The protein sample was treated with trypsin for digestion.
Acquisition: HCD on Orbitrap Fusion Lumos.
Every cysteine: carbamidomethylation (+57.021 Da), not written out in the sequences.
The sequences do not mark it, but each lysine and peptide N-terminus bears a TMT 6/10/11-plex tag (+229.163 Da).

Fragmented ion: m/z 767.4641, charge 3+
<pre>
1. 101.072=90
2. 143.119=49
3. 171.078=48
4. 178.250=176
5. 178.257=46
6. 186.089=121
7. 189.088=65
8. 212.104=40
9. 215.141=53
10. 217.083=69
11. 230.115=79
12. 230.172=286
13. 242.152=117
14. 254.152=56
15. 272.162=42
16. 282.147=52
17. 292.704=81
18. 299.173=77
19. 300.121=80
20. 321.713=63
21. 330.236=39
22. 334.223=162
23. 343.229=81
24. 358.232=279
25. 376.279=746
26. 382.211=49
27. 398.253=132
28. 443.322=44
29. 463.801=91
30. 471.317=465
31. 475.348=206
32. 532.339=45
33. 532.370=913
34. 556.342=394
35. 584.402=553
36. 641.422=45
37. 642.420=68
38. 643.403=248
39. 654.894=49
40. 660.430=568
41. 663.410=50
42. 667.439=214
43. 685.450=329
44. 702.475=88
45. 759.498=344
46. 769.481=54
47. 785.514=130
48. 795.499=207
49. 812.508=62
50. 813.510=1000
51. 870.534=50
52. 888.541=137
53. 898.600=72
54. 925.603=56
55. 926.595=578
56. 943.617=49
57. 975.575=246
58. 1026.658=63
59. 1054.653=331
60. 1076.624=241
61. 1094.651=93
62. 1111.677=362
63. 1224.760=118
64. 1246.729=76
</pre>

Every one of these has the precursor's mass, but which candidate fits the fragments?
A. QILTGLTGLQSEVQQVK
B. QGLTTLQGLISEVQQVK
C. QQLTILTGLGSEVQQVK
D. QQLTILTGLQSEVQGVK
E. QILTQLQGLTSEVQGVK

Option E: QILTQLQGLTSEVQGVK. The b and y ion matches total 6 for A, 3 for B, 5 for C, 10 for D and 18 for E.

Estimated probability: 0.99
Peaks accounted for: 101.072 immonium Q, 171.078 int. TS-H2O, 186.089 int. QG, 189.088 int. TS, 212.104 int. TQ-H2O, 215.141 int. LT, 217.083 int. SE, 230.115 int. TQ, 230.172 tag ion, 242.152 int. QL, 254.152 int. GLT-H2O, 272.162 int. GLT, 299.173 int. LQG, 330.236 a1, 358.232 b1, 376.279 y1, 443.322 a2, 471.317 b2, 475.348 y2, 532.370 y3, 584.402 b3, 642.420 y4-H2O, 643.403 y4-NH3, 660.430 y4, 667.439 b4-H2O, 685.450 b4, 759.498 y5, 785.514 a5, 795.499 b5-H2O, 813.510 b5, 870.534 y6-H2O, 888.541 y6, 898.600 a6, 926.595 b6, 975.575 y7, 1026.658 a7, 1054.653 b7, 1076.624 y8, 1094.651 b8-NH3, 1111.677 b8, 1224.760 b9, 1246.729 y10